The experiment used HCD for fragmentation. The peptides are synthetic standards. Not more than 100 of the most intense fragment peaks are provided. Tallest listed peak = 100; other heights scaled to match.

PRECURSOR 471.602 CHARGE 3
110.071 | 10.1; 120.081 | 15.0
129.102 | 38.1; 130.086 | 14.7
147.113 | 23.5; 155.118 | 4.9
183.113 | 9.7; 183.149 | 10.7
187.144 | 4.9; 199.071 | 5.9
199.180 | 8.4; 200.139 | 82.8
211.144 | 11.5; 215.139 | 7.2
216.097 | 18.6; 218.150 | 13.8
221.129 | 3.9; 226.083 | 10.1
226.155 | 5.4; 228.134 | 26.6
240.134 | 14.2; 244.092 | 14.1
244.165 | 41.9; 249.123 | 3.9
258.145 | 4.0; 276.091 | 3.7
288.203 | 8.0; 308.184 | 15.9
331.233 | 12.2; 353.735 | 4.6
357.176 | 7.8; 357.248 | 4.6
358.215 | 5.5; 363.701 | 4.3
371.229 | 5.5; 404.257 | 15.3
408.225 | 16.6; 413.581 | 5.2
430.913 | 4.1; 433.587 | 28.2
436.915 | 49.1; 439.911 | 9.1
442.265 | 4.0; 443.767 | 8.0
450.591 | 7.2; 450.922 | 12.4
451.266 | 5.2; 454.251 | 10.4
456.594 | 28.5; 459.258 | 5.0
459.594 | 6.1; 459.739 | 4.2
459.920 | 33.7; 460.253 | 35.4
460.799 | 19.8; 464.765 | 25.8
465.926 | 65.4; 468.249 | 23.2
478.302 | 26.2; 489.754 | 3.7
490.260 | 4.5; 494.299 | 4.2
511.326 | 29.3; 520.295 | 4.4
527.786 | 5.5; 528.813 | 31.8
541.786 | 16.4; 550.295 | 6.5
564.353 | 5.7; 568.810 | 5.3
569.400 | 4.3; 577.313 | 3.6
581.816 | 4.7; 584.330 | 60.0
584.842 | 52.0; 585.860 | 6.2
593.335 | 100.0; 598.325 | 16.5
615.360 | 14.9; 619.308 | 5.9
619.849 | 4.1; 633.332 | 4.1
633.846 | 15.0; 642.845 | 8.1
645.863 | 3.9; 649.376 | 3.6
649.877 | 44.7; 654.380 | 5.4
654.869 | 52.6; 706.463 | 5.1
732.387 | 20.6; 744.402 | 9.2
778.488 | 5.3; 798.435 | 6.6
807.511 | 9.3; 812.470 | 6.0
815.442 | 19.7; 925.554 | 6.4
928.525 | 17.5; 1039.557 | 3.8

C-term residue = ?
Lysine (K)

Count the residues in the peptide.
It has 12 residues.

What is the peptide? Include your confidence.
NLEKLAEHFLAK (firm, 99%)

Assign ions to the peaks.
593.335 -> y10++, 200.139 -> a2, 465.926 -> precursor-NH3+++, 584.330 -> y10-H2O++, 649.877 -> y11++, 129.102 -> y1-H2O, 528.813 -> y9++, 433.587 -> y11+++, 228.134 -> b2, 478.302 -> y4, 464.765 -> y8++, 147.113 -> y1, 468.249 -> b8++, 815.442 -> y7, 928.525 -> y8, 408.225 -> y7++, 598.325 -> b10++, 541.786 -> b9++, 308.184 -> y5++, 633.846 -> b11++, 120.081 -> Imm-F, 615.360 -> y5, 130.086 -> y1-NH3, 240.134 -> internal EK-H2O, 218.150 -> y2, 331.233 -> y3, 110.071 -> Imm-H, 744.402 -> y6, 357.176 -> b3, 798.435 -> b7, 371.229 -> internal LEK, 520.295 -> y9-NH3++, 363.701 -> y6-H2O++, 459.739 -> b8-NH3++, 442.265 -> internal EKLA, 258.145 -> internal EK